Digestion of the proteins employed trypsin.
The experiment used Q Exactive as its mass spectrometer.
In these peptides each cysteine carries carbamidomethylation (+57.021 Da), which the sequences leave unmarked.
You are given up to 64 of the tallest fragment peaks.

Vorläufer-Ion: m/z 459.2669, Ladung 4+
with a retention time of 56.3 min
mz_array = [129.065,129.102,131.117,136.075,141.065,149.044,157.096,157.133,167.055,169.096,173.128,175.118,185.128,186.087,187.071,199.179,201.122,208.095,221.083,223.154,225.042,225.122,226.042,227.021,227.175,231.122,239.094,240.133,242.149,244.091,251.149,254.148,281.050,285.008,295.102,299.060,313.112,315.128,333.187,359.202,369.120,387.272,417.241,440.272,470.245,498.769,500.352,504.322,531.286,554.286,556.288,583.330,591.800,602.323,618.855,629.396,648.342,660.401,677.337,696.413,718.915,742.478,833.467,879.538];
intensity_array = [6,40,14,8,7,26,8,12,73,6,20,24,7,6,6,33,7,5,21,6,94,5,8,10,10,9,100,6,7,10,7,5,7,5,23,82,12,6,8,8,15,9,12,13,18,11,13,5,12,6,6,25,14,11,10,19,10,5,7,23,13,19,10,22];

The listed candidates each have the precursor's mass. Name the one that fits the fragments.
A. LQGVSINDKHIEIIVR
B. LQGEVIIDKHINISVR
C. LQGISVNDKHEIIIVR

Which one? A, LQGVSINDKHIEIIVR. Compare the matched b and y ions: 11 for A, 2 for B and 9 for C.

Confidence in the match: 0.99
Explained peaks: [(175.12, "y1"), (225.12, "b2-NH3"), (242.15, "b2"), (387.27, "y3"), (440.27, "y7^2"), (500.35, "y4"), (504.32, "y8^2"), (618.86, "y10^2"), (629.40, "y5"), (718.92, "y12^2"), (742.48, "y6"), (879.54, "y7")]
Likely co-fragmented peptide: ILAGGELADYHLLHSAR (4+), giving b2 227.18, y3 333.19, y4 470.25, y5 583.33, y6 696.41, y7 833.47